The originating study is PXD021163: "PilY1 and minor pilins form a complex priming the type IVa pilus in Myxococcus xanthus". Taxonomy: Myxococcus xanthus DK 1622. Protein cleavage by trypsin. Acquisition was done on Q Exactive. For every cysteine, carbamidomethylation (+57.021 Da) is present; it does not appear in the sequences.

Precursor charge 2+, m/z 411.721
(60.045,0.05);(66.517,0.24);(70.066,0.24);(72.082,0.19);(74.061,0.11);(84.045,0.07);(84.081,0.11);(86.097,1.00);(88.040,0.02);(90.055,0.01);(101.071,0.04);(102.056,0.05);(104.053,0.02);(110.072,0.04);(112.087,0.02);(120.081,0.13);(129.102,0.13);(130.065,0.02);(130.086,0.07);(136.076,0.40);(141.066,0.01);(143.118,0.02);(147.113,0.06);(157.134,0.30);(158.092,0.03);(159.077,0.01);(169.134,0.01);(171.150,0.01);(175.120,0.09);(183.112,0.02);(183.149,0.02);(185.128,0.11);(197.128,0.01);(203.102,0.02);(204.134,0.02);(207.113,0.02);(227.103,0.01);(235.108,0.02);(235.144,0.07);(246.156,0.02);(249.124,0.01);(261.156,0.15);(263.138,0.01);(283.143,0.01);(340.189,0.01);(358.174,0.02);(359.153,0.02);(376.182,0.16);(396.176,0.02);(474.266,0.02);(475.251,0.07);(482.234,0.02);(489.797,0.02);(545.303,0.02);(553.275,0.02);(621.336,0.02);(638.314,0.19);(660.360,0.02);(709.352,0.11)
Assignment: LAYVDGGK, 0.99
Modified residues: none; Explained intensity: 68%; Bond coverage: 7 of 7; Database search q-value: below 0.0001; Precursor neutral mass: 821.427 Da; Order taken from the database: none
Annotation: immonium L/I (86.10), immonium Y (136.08), a_2 (157.13), y_6 (638.31), immonium V (72.08), y_4 (376.18), y_3 (261.16), y_1-H2O (129.10), y_7 (709.35), immonium K-NH3 (84.08), b_2 (185.13), int YV-CO (235.14), y_5 (475.25), y_1-NH3 (130.09), y_1 (147.11), y_2 (204.13), immonium D (88.04), int AY (235.11), y_4-NH3 (359.15), y_4-H2O (358.17), int AY-CO (207.11), int YV (263.14)